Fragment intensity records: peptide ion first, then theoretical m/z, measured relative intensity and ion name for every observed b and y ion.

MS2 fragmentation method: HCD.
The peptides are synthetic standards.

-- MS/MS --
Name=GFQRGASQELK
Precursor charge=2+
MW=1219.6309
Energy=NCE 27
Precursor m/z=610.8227
(961.45 100)[b9]  (260.20 91)[y2]  (147.11 63)[y1]
(1074.53 50)[b10]  (481.23 38)[b9++]  (832.41 17)[b8]
(617.32 13)[b6]  (537.77 11)[b10++]  (604.33 10)[y5]
(489.26 9)[b4]  (732.39 9)[y7]  (389.24 9)[y3]
(416.71 8)[b8++]  (704.35 7)[b7]  (508.78 7)[y9++]
(205.10 5)[b2]  (517.30 3)[y4]  (546.28 3)[b5]
(675.37 2)[y6]  (333.16 2)[b3]  (888.49 1)[y8]
(1016.55 1)[y9]  (352.68 1)[b7++]

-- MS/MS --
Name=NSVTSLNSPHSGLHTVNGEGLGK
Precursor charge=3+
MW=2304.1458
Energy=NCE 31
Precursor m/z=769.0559
(1003.01 100)[y20++]  (301.15 64)[b3]  (202.08 61)[b2]
(952.48 58)[y19++]  (852.43 57)[y17++]  (751.89 57)[y15++]
(908.97 33)[y18++]  (674.35 24)[y7]  (994.97 23)[b20++]
(795.41 23)[y16++]  (402.20 22)[b4]  (1052.54 22)[y21++]
(874.46 18)[y9]  (374.24 18)[y4]  (703.36 17)[y14++]
(204.13 16)[y2]  (1268.66 13)[y13]  (560.30 13)[y6]
(1011.52 10)[y10]  (900.44 10)[b9]  (147.11 9)[y1]
(773.42 9)[y8]  (1181.63 8)[y12]  (1502.77 7)[y15]
(159.11 7)[y3++]  (803.39 7)[b8]  (634.83 7)[y13++]
(317.22 6)[y3]  (816.41 6)[b16++]  (506.26 5)[y10++]

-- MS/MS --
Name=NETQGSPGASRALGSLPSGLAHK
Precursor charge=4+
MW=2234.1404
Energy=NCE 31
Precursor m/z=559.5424
(355.20 100)[y7++]  (355.21 100)[y3]  (709.40 72)[y7]
(809.95 45)[y17++]  (244.09 38)[b2]  (540.31 38)[y17+++]
(540.31 38)[y11++]  (881.98 35)[y19++]  (612.35 22)[y6]
(707.34 12)[b15++]  (761.43 10)[y16++]  (345.14 9)[b3]
(853.47 9)[y18++]  (147.11 9)[y1]  (284.17 8)[y2]
(664.69 8)[y21+++]  (569.32 6)[y18+++]  (617.25 5)[b6]
(707.71 5)[y22+++]  (530.22 4)[b5]  (411.75 3)[y8++]
(635.31 3)[b13++]  (631.01 3)[y20+++]  (237.14 2)[y7+++]
(455.26 2)[y9++]

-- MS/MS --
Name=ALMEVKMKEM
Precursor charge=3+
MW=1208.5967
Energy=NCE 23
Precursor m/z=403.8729
(513.25 100)[y8++]  (569.79 27)[y9++]  (185.13 10)[b2]
(765.40 7)[y6]  (894.44 6)[y7]  (447.72 6)[y7++]
(383.20 5)[y6++]  (666.33 4)[y5]  (150.06 3)[y1]
(538.24 2)[y4]  (407.20 1)[y3]  (279.10 1)[y2]

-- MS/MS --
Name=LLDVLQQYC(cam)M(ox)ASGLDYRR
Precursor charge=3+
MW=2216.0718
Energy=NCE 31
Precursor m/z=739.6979
(995.96 100)[y16++]  (342.20 72)[b3]  (888.91 64)[y14++]
(832.37 54)[y13++]  (227.18 36)[b2]  (494.28 33)[y3]
(768.34 28)[y12++]  (938.45 25)[y15++]  (704.31 19)[y11++]
(1052.50 18)[y17++]  (441.27 18)[b4]  (175.12 14)[y1]
(622.78 6)[y10++]  (554.35 4)[b5]  (247.65 3)[y3++]
(469.25 2)[y8++]  (937.48 1)[y8]  (866.45 1)[y7]
(779.42 1)[y6]  (390.21 1)[y6++]  (609.31 1)[y4]
(542.76 1)[y9++]  (433.73 1)[y7++]